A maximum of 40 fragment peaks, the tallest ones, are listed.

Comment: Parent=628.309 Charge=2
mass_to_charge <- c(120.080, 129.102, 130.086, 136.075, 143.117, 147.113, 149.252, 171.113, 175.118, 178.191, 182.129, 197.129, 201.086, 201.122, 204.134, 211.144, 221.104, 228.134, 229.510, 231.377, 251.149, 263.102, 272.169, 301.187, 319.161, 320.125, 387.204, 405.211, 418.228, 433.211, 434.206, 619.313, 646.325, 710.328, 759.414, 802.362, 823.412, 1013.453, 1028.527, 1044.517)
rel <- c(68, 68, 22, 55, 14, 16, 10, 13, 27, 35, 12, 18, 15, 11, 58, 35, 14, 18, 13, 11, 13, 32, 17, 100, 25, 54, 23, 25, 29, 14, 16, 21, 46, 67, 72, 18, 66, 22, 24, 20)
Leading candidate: FDGILGM[Oxidation]AYPR, very strong
Chemical formula: C57H86N14O16S; Share of listed intensity explained: 46%; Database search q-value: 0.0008; From protein: Cathepsin D (CTSD, P07339); Protein positions: 195-205; Species: Homo sapiens; Precursor neutral mass: 1254.603 Da; Order taken from the database: F1-D2, G6-Y9
Peak labels:
759.41,y7-CH4SO
120.08,imm. F
710.33,y6
823.41,y7
136.08,imm. Y
320.13,b3
646.33,y6-CH4SO
263.10,b2
175.12,y1
405.21,a4
619.31,p-H2O++
272.17,y2
433.21,b4

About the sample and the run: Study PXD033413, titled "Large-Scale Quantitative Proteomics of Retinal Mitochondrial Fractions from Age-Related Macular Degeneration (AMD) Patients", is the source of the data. Taxonomy: Homo sapiens. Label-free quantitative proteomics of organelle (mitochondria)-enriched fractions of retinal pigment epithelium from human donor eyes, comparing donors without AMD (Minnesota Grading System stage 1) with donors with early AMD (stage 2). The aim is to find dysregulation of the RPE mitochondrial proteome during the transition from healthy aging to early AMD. Recorded for this sample: material: retinal pigment epithelium, organelle-enriched fraction; clinical group: no AMD (Minnesota Grading System stage 1). The digesting enzyme was trypsin. For these measurements the instrument was Orbitrap Fusion Lumos.